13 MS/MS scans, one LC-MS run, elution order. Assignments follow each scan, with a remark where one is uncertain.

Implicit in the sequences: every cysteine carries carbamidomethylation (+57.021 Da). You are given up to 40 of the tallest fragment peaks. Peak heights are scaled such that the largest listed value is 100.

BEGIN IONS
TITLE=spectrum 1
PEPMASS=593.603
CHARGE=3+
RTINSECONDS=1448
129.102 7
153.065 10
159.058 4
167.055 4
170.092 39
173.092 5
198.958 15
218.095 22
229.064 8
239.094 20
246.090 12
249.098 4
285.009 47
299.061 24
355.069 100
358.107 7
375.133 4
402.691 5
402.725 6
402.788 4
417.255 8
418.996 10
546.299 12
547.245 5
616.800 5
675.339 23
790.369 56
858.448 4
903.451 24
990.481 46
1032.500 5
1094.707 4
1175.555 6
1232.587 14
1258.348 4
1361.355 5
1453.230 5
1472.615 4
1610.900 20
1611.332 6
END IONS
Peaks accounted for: {"129.102": "y1-H2O+", "173.092": "internal AT", "218.095": "a2+", "229.064": "b2-NH3+", "246.090": "b2+", "358.107": "b3-NH3+", "375.133": "b3+", "417.255": "y3+", "546.299": "y4+", "616.800": "y11++", "675.339": "y5+", "790.369": "y6+", "903.451": "y7+", "990.481": "y8+", "1175.555": "y10+", "1232.587": "y11+"}
Leading candidate: NMEATGGQSIDEENRK
Estimated probability: 99%
Matched intensity: 42%

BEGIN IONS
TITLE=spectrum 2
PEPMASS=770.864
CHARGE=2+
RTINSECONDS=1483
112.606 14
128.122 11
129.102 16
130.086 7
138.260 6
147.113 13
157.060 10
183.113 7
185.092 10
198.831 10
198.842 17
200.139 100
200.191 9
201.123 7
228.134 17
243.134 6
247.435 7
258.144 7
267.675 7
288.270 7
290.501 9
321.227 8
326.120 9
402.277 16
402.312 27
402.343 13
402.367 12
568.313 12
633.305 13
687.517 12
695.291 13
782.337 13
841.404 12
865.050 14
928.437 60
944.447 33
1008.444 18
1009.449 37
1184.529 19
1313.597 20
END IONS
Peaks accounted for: {"129.102": "y1-H2O+", "130.086": "y1-NH3+", "147.113": "y1+", "200.139": "a2+", "228.134": "b2+", "258.144": "y2-H2O+", "633.305": "y5+", "841.404": "y7+", "928.437": "y8+", "1313.597": "y11+"}
Leading candidate: NIEQQSAHEDLEK
Estimated probability: 90%
Matched intensity: 40%

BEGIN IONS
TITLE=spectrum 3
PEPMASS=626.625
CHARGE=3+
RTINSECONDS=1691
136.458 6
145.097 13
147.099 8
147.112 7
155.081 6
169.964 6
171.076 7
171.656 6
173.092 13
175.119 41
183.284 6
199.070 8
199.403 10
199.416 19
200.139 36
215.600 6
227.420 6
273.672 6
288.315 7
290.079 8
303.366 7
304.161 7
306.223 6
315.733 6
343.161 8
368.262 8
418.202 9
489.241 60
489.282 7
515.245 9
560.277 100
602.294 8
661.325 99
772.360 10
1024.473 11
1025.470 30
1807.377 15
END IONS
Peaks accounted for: {"145.097": "internal TA-CO", "155.081": "internal TA-H2O", "173.092": "internal TA", "175.119": "y1+", "304.161": "y2+", "343.161": "internal DVQ", "418.202": "y3+", "489.241": "y4+", "560.277": "y5+", "602.294": "b5+", "661.325": "y6+", "772.360": "y7-NH3+"}
Leading candidate: MKDVQTAEDAQTAANER
Estimated probability: 90%
Matched intensity: 60%

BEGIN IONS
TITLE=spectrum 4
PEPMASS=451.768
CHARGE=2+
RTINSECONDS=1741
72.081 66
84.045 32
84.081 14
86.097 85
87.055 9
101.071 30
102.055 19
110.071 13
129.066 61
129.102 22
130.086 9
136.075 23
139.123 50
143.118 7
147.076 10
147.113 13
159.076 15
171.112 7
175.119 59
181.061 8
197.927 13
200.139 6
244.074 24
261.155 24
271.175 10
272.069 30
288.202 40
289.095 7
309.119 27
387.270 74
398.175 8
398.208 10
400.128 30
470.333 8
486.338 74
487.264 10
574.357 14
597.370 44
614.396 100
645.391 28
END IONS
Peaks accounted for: {"72.081": "Imm-V", "84.045": "Imm-Q-NH3", "84.081": "Imm-K-NH3", "86.097": "Imm-L/I", "101.071": "Imm-Q", "129.102": "y1-H2O+", "130.086": "y1-NH3+", "147.113": "y1+", "159.076": "b2+", "574.357": "y5+", "645.391": "y6+"}
Leading candidate: SAVAVQSLK
Estimated probability: 99%
Matched intensity: 29%

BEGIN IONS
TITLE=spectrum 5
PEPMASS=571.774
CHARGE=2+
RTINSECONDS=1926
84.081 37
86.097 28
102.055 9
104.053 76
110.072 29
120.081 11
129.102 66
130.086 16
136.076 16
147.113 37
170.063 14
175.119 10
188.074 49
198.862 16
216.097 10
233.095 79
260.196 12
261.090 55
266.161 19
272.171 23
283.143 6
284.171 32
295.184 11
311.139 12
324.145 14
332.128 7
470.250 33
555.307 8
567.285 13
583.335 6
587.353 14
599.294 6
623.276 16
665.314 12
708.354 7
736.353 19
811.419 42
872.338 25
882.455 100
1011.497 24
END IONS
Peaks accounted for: {"84.081": "Imm-K-NH3", "86.097": "Imm-L/I", "102.055": "Imm-E", "104.053": "Imm-M", "110.072": "Imm-H", "129.102": "y1-H2O+", "130.086": "y1-NH3+", "147.113": "y1+", "233.095": "a2+", "261.090": "b2+", "266.161": "y2-H2O+", "284.171": "y2+", "324.145": "internal WH", "332.128": "b3+", "470.250": "y3+", "583.335": "y4+", "811.419": "y7+", "882.455": "y8+", "1011.497": "y9+"}
Leading candidate: MEAGGNIWHK
Estimated probability: 99%
Matched intensity: 70%

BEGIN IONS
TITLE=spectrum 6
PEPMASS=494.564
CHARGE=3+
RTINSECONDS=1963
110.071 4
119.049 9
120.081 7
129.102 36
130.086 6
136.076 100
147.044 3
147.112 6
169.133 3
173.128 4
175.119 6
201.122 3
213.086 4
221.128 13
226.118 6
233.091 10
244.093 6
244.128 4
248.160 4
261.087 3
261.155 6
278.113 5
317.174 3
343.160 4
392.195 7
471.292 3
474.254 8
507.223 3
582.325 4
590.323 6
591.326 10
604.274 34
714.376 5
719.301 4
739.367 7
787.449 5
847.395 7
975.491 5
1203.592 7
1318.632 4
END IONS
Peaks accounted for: {"136.076": "Imm-Y", "175.119": "y1+", "261.087": "b2-H2O+", "1203.592": "y10+", "1318.632": "y11+"}
Leading candidate: YDSLDDREEIAR
Estimated probability: 60%
Alternative assignments: ISCDRICEVSNK at M+1, 15%
More than one peptide fits the precursor and some of the fragments.

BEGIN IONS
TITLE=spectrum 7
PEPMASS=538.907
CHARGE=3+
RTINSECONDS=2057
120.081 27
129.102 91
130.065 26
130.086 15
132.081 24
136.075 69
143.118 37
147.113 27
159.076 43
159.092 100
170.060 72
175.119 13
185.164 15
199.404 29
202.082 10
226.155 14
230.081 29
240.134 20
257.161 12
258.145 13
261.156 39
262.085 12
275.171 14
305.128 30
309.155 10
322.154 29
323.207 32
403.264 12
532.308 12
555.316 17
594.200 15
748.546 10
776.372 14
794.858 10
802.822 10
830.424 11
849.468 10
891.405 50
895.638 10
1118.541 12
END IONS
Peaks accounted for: {"129.102": "y1-H2O+", "130.086": "y1-NH3+", "136.075": "Imm-Y", "147.113": "y1+", "159.092": "Imm-W", "257.161": "y2-H2O+", "258.145": "y2-NH3+", "275.171": "y2+", "322.154": "a2+", "403.264": "y3+", "532.308": "y4+", "594.200": "b4-NH3+", "776.372": "y6+", "891.405": "y7+", "1118.541": "y9+"}
Leading candidate: WYM(+15.99)NLDDEEKQK
Estimated probability: 99%
Matched intensity: 46%

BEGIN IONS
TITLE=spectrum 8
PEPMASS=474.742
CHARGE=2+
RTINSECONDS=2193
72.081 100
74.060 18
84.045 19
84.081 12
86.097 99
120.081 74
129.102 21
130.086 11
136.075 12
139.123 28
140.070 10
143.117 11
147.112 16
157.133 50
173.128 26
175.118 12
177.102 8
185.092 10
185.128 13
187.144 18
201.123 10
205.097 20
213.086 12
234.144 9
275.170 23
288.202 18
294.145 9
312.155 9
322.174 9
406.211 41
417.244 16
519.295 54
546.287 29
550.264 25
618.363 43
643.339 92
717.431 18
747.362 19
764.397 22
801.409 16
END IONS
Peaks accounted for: {"74.060": "Imm-T", "84.045": "Imm-E-H2O", "86.097": "Imm-L/I", "120.081": "Imm-F", "175.118": "y1+", "177.102": "a2+", "205.097": "b2+", "288.202": "y2+", "322.174": "y5++", "417.244": "y3+", "546.287": "y4+", "643.339": "y5+", "801.409": "y7+"}
Leading candidate: FGTPEELR
Estimated probability: 99%
Matched intensity: 41%
Probable co-eluting peptide: ETVVIMGAK, charge 2, m/z 474.26; its peaks: y1+ 147.112, y3+ 275.170, y4+ 406.211, y5+ 519.295, y6+ 618.363, y7+ 717.431

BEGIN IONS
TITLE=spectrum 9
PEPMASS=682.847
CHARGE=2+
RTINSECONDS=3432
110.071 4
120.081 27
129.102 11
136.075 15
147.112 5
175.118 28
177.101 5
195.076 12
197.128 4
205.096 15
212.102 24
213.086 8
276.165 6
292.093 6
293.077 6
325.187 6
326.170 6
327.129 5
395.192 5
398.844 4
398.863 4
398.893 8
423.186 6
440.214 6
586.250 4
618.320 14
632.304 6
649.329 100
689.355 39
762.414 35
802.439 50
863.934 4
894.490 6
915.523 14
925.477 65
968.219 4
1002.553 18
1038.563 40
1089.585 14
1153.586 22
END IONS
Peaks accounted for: {"136.075": "Imm-Y", "175.118": "y1+", "195.076": "b2-NH3+", "197.128": "internal PV", "212.102": "b2+", "213.086": "internal PD", "326.170": "internal PDL", "327.129": "b3+", "423.186": "b4-NH3+", "440.214": "b4+", "586.250": "b5-NH3+", "632.304": "y5-NH3+", "649.329": "y5+", "762.414": "y6+", "925.477": "y7+", "1038.563": "y8+", "1153.586": "y9+"}
Leading candidate: NPDLYIPVYDR
Estimated probability: 99%
Matched intensity: 58%

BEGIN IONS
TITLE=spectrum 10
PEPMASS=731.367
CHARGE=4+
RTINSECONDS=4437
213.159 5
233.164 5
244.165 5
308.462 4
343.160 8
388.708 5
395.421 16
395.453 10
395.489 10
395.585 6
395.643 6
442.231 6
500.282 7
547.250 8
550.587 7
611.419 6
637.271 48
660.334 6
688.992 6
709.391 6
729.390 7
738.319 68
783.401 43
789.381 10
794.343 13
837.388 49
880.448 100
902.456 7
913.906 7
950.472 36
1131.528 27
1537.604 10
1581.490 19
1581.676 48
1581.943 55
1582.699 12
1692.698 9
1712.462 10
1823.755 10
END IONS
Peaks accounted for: {"213.159": "b2+", "244.165": "y2+", "343.160": "internal NDI", "442.231": "b4+", "500.282": "y4+", "709.391": "b7-H2O+", "783.401": "y7+", "837.388": "y15-NH3++", "880.448": "y8+"}
Leading candidate: LVNDITAIGTAYGFYNTDLPPADQQPK
Estimated probability: 60%

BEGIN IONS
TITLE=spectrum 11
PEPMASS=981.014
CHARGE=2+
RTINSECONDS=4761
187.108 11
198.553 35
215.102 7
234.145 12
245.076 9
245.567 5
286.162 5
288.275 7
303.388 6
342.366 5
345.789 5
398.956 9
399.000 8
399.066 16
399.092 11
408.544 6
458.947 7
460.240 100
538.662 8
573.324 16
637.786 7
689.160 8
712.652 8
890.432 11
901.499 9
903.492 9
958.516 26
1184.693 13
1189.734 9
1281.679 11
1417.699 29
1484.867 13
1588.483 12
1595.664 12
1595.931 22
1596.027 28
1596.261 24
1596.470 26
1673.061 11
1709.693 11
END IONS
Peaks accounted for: {"187.108": "a2+", "215.102": "b2+", "234.145": "y2+", "460.240": "y4+", "573.324": "y5+", "890.432": "b8+", "901.499": "y8+", "958.516": "y9+", "1184.693": "y11+"}
Leading candidate: DVQTDAFLLGSIQLPESK
Estimated probability: 90%
Matched intensity: 35%

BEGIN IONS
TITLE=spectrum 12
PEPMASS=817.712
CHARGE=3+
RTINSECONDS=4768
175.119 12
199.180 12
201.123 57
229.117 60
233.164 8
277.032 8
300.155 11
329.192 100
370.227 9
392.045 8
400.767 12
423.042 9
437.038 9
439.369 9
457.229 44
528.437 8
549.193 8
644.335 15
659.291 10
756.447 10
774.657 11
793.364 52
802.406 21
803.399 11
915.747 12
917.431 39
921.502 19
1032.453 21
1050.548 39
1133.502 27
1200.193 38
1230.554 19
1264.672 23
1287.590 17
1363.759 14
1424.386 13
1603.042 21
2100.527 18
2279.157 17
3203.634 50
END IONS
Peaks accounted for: {"175.119": "y1+", "201.123": "a2+", "229.117": "b2+", "329.192": "y3+", "457.229": "b4+", "644.335": "y6+", "802.406": "y8+", "917.431": "y9+", "1032.453": "y10+", "1133.502": "y11+", "1230.554": "y12+", "1287.590": "y13+"}
Leading candidate: DLIDIYSASWGPTDDGTTVDGPR
Estimated probability: 99%
Matched intensity: 48%

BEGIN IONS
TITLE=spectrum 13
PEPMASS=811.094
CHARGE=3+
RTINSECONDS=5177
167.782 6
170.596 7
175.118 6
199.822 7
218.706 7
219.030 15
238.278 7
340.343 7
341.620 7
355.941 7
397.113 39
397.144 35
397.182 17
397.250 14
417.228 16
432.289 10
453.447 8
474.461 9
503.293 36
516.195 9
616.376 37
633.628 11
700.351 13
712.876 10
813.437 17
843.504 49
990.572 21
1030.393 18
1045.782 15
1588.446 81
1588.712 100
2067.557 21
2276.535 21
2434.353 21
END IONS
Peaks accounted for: {"175.118": "y1+", "503.293": "y4+", "516.195": "internal PSSDE", "616.376": "y5+", "700.351": "b6+", "813.437": "b7+", "843.504": "y7+", "990.572": "y8+"}
Leading candidate: LIDETQLPSSDELFNIILTNR
Estimated probability: 90%
Matched intensity: 27%

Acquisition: Biological source: Schistosoma mansoni. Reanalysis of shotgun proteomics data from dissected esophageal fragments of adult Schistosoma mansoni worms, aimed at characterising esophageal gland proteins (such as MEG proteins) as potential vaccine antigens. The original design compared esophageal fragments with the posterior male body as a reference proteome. Experimental condition: material: esophageal fragment of adult worm; time: adult, 45 days after mouse infection. Peptides were produced with trypsin as the protease. The measurements were made on Q Exactive HF.